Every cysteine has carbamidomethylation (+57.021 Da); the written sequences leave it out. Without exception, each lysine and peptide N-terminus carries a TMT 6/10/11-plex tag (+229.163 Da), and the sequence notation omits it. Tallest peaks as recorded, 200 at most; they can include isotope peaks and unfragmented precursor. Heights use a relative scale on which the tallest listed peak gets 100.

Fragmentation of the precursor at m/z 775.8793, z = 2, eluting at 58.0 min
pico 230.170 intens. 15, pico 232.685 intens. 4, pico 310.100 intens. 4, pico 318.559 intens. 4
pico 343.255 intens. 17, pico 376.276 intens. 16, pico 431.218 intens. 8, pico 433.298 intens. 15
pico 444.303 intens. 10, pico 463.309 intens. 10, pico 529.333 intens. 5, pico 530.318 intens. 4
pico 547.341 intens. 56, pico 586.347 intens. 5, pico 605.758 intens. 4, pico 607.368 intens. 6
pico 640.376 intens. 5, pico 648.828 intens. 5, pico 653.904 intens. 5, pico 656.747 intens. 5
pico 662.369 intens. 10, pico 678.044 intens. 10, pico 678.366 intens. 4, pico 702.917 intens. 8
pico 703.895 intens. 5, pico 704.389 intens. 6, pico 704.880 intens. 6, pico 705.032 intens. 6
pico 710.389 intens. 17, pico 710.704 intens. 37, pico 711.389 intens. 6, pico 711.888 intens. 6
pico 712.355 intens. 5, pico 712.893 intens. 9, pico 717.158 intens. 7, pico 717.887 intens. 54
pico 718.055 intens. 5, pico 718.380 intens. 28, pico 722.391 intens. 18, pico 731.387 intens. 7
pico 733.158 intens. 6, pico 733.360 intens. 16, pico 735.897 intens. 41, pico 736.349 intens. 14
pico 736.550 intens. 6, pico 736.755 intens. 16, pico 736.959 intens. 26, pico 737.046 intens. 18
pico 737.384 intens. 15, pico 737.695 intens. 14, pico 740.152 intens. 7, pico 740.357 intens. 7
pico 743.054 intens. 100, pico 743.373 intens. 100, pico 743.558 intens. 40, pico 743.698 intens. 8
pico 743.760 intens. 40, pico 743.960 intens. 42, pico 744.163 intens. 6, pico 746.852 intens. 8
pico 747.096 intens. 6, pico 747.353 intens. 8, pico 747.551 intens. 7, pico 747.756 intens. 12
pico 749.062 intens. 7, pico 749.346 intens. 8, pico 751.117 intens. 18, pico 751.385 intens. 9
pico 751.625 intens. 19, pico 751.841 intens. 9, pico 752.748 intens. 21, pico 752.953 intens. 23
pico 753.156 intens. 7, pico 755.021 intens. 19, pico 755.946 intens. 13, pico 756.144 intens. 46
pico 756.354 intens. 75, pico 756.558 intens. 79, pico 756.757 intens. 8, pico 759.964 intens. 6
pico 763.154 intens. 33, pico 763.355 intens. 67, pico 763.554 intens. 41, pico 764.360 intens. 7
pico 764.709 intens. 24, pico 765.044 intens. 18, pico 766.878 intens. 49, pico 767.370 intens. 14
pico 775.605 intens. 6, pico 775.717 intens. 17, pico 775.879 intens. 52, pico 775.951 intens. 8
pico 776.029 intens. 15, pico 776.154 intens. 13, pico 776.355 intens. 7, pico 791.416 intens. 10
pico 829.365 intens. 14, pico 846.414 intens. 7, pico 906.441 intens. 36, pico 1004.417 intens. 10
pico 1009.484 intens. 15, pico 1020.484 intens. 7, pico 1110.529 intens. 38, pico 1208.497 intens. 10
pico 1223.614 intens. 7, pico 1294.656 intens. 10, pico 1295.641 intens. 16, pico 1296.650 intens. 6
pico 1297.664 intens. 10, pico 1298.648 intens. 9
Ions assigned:
376.276: y1 +K
433.298: y2 +G
547.341: y3 +N
662.369: y4 +D
829.365: y5 +S[+79.9663]
1208.497: y8 +TYD
343.255: b1 +I
444.303: b2 +T
607.368: b3 +Y
722.391: b4 +D
1004.417: b6 +S[+79.9663]D
529.333: y3-H2O
530.318: y3-NH3
731.387: y5-H3PO4
846.414: y6-H3PO4
1009.484: y7-H3PO4
1110.529: y8-H3PO4
704.389: b4-H2O
791.416: b5-H3PO4
906.441: b6-H3PO4
1020.484: b7-H3PO4
766.878: precursor-H2O++
767.370: precursor-NH3++
775.879: precursor++
230.170: whole tag
Peptide: ITYDS[+79.9663]DNGK [very strong]
Mods: phosphorylation on S5; Chemical formula: C58[13C]8H106N13[15N]2O25P; Monoisotopic mass: 1549.7431 Da; Share of listed intensity explained: 23%; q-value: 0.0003; From protein: DNA-directed RNA polymerase subunit (PF3D7_0318200, O77375); Position in protein: 1897-1905; Precursor neutral mass: 1549.744 Da; Residues the ladder does not order: none

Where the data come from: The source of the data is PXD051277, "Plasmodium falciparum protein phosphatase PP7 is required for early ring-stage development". Organism of origin: Plasmodium falciparum 3D7. The sample: strain: 3D7 DiCre PP7-HA:loxP; material: schizonts (saponin-lysed parasite pellet); medium: RPMI 1640 with Albumax II in human erythrocytes; extract: SMOAC phosphopeptide enrichment, basic reversed-phase fractionation; tmt channels: vehicle (DMSO) vs rapamycin-induced PP7 disruption, 5 each; fraction: fraction 4. Proteins were subjected to digestion with trypsin. The instrument was Orbitrap Eclipse, and the fragmentation method was CID.